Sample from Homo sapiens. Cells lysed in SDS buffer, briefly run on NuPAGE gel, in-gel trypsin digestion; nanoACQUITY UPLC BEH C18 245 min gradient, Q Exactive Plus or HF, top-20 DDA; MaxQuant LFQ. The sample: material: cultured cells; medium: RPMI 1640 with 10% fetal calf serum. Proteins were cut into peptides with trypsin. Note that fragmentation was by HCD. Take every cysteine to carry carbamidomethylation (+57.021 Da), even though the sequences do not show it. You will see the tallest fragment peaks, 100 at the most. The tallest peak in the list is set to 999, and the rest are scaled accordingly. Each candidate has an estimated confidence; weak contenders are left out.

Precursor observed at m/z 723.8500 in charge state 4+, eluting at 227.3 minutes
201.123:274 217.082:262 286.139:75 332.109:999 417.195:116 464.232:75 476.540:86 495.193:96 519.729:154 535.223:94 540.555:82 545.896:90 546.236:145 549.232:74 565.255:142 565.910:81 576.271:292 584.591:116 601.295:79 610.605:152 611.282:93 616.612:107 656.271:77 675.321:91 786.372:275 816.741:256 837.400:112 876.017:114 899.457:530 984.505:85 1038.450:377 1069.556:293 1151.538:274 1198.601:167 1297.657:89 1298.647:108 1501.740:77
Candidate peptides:
#1 TDDIPELHMDLSDIVEGILNAHDTTK 90%
Modified residues: none | Matched intensity: 51% | Species: Homo sapiens | Order not shown by the fragments: T1-D2, P5-I14, G17-I18, N20-A21, D23-K26
Annotation: 464.232 y4 | 601.295 y5 +H | 786.372 y7 +NA | 899.457 y8 +L | 1069.556 y10 +GI | 1198.601 y11 +E | 1297.657 y12 +V | 816.741 y22+++ | 217.082 b2 +TD | 332.109 b3 +D | 201.123 internal LS | 286.139 internal VEG